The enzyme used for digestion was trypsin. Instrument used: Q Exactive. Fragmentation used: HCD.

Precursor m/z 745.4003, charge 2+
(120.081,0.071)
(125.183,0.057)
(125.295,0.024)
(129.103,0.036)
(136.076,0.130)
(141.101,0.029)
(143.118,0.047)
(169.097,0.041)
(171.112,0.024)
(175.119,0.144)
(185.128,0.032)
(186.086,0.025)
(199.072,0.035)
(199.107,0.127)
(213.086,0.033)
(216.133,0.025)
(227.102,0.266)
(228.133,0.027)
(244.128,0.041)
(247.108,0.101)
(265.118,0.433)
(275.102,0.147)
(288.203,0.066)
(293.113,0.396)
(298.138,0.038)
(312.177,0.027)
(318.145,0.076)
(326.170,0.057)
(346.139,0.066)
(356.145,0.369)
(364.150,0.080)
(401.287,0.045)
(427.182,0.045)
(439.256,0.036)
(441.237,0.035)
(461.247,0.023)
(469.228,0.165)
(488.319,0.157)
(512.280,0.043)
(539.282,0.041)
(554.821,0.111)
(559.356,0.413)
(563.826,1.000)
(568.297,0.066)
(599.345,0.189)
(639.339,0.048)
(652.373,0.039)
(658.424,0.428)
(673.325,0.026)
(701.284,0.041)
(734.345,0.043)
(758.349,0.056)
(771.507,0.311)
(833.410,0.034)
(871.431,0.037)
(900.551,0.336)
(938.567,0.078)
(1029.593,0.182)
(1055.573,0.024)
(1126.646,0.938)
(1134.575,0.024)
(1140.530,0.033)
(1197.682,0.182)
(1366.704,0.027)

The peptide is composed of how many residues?
It contains 13 residues.

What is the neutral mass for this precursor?
With 1.00728 as the proton mass, (m/z − 1.00728) × 2 = 1488.786 Da.

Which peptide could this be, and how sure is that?
1. EYAPEELVASIIR - 0.99

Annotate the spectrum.
175.119	y1
288.203	y2
401.287	y3
488.319	y4
559.356	y5
658.424	y6
771.507	y7
900.551	y8
1029.593	y9
1126.646	y10
563.826	y10^2+
1197.682	y11
599.345	y11^2+
293.113	b2
364.150	b3
554.821	y10-H2O^2+
275.102	b2-H2O
346.139	b3-H2O
265.118	a2
141.101	int. AP-CO
143.118	int. VA-CO
169.097	int. AP
171.112	int. VA
199.107	int. PE-CO
227.102	int. PE
298.138	int. APE
356.145	int. PEE
427.182	int. APEE
469.228	int. PEEL
568.297	int. PEELV
639.339	int. PEELVA
136.076	Y immonium